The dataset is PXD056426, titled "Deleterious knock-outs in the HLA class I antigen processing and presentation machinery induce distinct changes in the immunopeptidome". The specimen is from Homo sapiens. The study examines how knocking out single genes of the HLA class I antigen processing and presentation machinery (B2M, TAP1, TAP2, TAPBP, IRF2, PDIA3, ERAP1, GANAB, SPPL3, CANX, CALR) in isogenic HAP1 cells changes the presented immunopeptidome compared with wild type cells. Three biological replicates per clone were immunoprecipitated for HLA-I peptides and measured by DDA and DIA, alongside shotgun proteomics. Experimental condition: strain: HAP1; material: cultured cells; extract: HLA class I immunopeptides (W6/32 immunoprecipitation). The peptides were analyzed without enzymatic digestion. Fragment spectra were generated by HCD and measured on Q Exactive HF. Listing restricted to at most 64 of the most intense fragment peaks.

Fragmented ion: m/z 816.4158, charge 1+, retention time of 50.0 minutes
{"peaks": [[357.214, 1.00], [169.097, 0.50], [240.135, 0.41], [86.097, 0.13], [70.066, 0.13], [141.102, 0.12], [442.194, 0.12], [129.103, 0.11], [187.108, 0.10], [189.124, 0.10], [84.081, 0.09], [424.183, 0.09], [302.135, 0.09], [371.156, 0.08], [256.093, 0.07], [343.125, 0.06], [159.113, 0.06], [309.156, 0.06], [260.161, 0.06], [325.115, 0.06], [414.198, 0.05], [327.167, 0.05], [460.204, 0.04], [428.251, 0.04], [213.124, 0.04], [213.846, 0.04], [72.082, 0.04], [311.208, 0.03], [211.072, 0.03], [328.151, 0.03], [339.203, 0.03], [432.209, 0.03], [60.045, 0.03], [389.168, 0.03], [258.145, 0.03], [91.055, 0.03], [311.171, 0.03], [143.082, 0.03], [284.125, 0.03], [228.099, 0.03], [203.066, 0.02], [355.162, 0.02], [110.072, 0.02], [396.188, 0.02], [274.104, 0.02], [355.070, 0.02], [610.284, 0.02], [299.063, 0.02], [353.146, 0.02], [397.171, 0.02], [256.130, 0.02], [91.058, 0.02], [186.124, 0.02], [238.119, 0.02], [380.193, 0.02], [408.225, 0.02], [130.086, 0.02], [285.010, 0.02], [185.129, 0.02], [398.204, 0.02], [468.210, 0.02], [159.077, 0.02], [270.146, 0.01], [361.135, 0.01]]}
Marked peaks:
60.05: a1
70.07: imm(P)
72.08: imm(V)
141.10: internal-AP-28
143.08: internal-AA
159.08: internal-SA
159.11: a2
169.10: internal-AP
187.11: b2
189.12: y2
203.07: internal-DS
238.12: internal-SAP-18
240.14: internal-APA
256.09: internal-DSA-18
256.13: internal-SAP
260.16: y3
274.10: internal-DSA
302.14: b3
311.17: internal-APAA
327.17: internal-SAPA
339.20: y4-18
357.21: y4
371.16: b4-18
389.17: b4
428.25: y5
432.21: a5
442.19: b5-18
460.20: b5
610.28: b7-18
Match: SVDSAPAAV, 0.99
Molecular formula: C34H57N9O14; Share of listed intensity explained: 72%; Organism: Homo sapiens; Precursor neutral mass: 815.409 Da